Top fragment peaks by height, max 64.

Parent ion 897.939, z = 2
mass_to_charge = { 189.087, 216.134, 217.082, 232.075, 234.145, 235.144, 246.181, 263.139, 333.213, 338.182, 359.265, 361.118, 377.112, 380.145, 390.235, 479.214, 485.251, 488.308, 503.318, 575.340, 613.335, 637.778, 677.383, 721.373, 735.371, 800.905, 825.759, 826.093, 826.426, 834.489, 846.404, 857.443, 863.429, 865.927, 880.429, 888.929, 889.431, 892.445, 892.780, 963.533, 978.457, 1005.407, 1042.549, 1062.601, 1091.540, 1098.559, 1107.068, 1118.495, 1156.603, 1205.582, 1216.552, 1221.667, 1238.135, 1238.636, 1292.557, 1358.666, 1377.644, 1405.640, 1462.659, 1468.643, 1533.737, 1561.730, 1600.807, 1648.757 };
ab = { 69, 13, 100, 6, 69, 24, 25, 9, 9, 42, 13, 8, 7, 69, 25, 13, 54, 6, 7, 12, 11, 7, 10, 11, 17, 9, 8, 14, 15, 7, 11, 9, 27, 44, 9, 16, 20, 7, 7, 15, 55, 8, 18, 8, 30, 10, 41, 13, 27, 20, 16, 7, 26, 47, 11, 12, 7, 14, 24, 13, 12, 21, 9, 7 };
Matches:
  C(+57.02)AEIDREMISSLGVSK: confident, 99%
Molecular formula: C73H127N21O27S2; Monoisotopic mass: 1793.8652 Da; Share of listed intensity explained: 23%; Organism: Homo sapiens; Measured neutral mass: 1793.863 Da; Order not shown by the fragments: C1-A2, I4-M8
Matched peaks: 234.15 y2; 333.21 y3; 390.24 y4; 503.32 y5; 677.38 y7; 232.08 b2; 361.12 b3; 1005.41 b8; 1118.50 b9; 1292.56 b11; 1405.64 b12; 1462.66 b13; 1561.73 b14; 1648.76 b15; 216.13 y2-H2O; 637.78 b11-H2O^2; 1377.64 a12; 1533.74 a14; 888.93 prec-H2O^2; 889.43 prec-NH3^2

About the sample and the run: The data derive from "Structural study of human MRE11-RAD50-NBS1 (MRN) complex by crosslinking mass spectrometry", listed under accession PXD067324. Organism: Homo sapiens. Experimental condition: material: purified recombinant MRN complex with ATM and DNA; strain: Expi293F (expression host); treatment: BS3 crosslinking with 80 bp dsDNA, ATP and ATM; extract: in-gel trypsin digest. Cleavage enzyme: trypsin. The instrument was Orbitrap Exploris 480. Fragment peaks have been charge-reduced to 1+ wherever their charge could be determined.